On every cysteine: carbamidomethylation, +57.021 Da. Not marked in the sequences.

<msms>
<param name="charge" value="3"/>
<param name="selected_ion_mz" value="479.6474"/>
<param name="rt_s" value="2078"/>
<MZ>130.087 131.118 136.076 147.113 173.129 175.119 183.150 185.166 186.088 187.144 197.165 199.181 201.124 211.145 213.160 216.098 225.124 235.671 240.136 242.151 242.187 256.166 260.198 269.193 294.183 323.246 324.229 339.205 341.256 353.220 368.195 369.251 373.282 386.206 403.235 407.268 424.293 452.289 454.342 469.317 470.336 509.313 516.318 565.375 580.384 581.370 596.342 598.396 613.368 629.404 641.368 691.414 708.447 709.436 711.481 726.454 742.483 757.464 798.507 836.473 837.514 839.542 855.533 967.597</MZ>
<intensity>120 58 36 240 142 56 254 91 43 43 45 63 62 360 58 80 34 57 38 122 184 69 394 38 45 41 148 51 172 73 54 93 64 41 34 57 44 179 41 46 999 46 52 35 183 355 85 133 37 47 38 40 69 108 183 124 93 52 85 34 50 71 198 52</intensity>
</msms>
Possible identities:
* IKVIQGSLQPIIK - 99%
Mods: none
Monoisotopic mass: 1435.9126 Da
Error: +5.4 ppm
Share of listed intensity explained: 75%
Bond coverage: 11 of 12
Protein: Periostin (Postn, Q62009)
Organism: Mus musculus
Neutral mass: 1435.920 Da
Assigned peaks: {"y_1-17": 130.09, "y_1": 147.11, "internal-SL-28": 173.13, "internal-PI-28": 183.15, "internal-VI-28": 185.17, "internal-QG": 186.09, "y_3(2+)": 187.14, "internal-SL": 201.12, "internal-PI": 211.15, "internal-VI": 213.16, "y_4(2+)": 235.67, "internal-IQ": 242.15, "b_2": 242.19, "y_2": 260.20, "b_3-18": 323.25, "b_3-17": 324.23, "internal-LQP": 339.21, "b_3": 341.26, "y_3": 373.28, "internal-IQGS": 386.21, "internal-LQPI": 452.29, "b_4": 454.34, "internal-KVIQ": 469.32, "y_4": 470.34, "b_5-17": 565.38, "y_5-17": 581.37, "y_5": 598.40, "b_7-18": 708.45, "y_6": 711.48, "b_7": 726.45, "y_7": 798.51, "y_8-18": 837.51, "b_8": 839.54, "y_8": 855.53, "b_9": 967.60}

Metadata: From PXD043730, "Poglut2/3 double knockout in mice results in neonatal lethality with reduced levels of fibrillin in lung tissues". Sample from Mus musculus. The proteins had been digested by trypsin. Acquisition details: instrument Q Exactive, fragmentation HCD.